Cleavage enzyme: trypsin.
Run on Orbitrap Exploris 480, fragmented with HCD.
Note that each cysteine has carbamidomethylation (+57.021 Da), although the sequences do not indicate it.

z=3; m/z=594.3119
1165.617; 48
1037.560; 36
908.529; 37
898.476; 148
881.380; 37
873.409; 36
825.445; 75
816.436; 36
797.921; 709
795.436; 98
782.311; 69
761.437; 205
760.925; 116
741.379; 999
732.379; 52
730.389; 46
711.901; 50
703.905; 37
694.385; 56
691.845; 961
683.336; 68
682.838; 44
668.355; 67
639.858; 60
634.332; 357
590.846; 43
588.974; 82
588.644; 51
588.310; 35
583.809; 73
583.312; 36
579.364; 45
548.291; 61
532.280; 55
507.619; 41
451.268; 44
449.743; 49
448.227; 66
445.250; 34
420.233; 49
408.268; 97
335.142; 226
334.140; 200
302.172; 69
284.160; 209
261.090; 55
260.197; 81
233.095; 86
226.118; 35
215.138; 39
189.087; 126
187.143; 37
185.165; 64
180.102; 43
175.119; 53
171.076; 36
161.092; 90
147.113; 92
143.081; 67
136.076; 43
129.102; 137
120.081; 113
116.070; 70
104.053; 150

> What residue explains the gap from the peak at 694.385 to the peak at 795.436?
The residue matching the gap of 101.051 is threonine (T), residue mass 101.048.

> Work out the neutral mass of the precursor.
Take the m/z, subtract 1.00728, multiply what remains by 3, and you get 1779.914 Da.

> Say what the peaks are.
175.12	y1 +R
451.27	y3 +IY
579.36	y4 +K
694.39	y5 +D
795.44	y6 +T
908.53	y7 +L
1037.56	y8 +E
1165.62	y9 +Q
583.31	y9++
639.86	y10++ +I
703.91	y11++ +K
760.93	y12++ +N
507.62	y12+++
825.45	y13++ +E
261.09	b2 +ME
873.41	b7
816.44	y13-H2O++
233.10	a2
588.31	prec-H2O+++
588.64	prec-NH3+++
104.05	imm(M)
136.08	imm(Y)
588.97	prec-NH3+++ isotope

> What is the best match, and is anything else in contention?
MENKIQELTDKIYR
Confidence: 99%
Probable co-eluting peptide: HLGPDM(+15.99)DVPAGDIGVGGR, charge 3, m/z 593.62; its peaks: y5 445.25, y8 730.39, b7 782.31, b8 881.38, y10 898.48